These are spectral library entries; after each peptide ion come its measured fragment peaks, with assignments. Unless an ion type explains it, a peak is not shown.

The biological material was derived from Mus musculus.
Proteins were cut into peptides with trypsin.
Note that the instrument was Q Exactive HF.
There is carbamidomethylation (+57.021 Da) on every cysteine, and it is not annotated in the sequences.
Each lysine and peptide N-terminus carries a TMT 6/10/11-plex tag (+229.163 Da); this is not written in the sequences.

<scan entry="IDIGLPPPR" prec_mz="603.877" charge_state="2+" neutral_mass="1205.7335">
<mz>112.087 158.093 175.119 230.171 255.146 272.173 315.260 343.254 352.198 369.225 449.251 458.282 466.278 571.368 628.388 636.383 713.477 741.472 749.469 864.494</mz>
<height>0.043 0.043 0.153 1.000 0.113 0.050 0.193 0.202 0.275 0.071 0.295 0.399 0.331 0.082 0.602 0.086 0.200 0.434 0.372 0.114</height>
<ann>"imm R-17" "y1-17" "y1" "whole tag" "y2-17" "y2" "a1" "b1" "y3-17" "y3" "y4-17" "b2" "y4" "b3" "b4" "y6" "a5" "b5" "y7" "y8"</ann>
</scan>
Chance of being right: 99%

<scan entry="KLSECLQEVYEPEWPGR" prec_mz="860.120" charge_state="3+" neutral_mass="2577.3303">
<mz>101.072 102.056 136.076 158.093 159.092 175.119 199.108 227.103 230.171 258.109 294.218 312.167 329.194 394.276 413.182 458.798 498.247 515.273 538.813 587.429 595.356 659.385 715.395 723.906 741.369 773.442 870.411 916.591 1033.475 1048.625 1076.622 1132.539 1189.706 1261.584 1389.645</mz>
<height>0.105 0.089 0.265 0.127 0.300 0.414 0.098 0.319 0.819 0.102 0.112 0.377 0.450 0.147 0.134 0.365 0.104 0.625 0.927 0.192 0.428 0.779 0.100 0.764 1.000 0.139 0.147 0.171 0.385 0.117 0.126 0.204 0.084 0.151 0.091</height>
<ann>"imm Q" "imm E" "imm Y" "y1-17" "imm W" "y1" "EP-28 internal" "EP internal" "whole tag" "QE internal" "b1(2+)" "y3-17" "y3" "b3(2+)" "PEW internal" "b4(2+)" "y4-17" "y4" "b5(2+)" "b1" "b6(2+)" "b7(2+)" "b8-17(2+)" "b8(2+)" "y6" "b9(2+)" "y7" "b4" "y8" "a5" "b5" "y9" "b6" "y10" "y11"</ann>
</scan>
Chance of being right: 99%

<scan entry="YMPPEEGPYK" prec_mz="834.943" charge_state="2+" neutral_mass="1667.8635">
<mz>104.054 136.076 155.082 195.113 199.108 227.103 230.171 324.156 356.145 365.239 376.276 393.234 453.199 496.280 510.220 524.275 539.341 573.307 636.393 693.415 804.443 822.458 847.422 933.490 951.501 976.468 1048.553 1127.598 1145.606 1276.642</mz>
<height>0.019 0.022 0.018 0.017 0.029 0.035 1.000 0.035 0.021 0.230 0.421 0.521 0.033 0.116 0.024 0.242 0.024 0.058 0.115 0.211 0.026 0.075 0.021 0.019 0.041 0.016 0.128 0.021 0.178 0.018</height>
<ann>"imm M" "imm Y" "GP internal" "PP internal" "PE-28 internal" "PE internal" "whole tag" "PPE internal" "PEE internal" "a1" "y1" "b1" "PPEE internal" "a2" "PPEEG internal" "b2" "y2" "y8(2+)" "y3" "y4" "y5-18" "y5" "b5" "y6-18" "y6" "b6" "y7" "y8-18" "y8" "y9"</ann>
</scan>
Chance of being right: 99%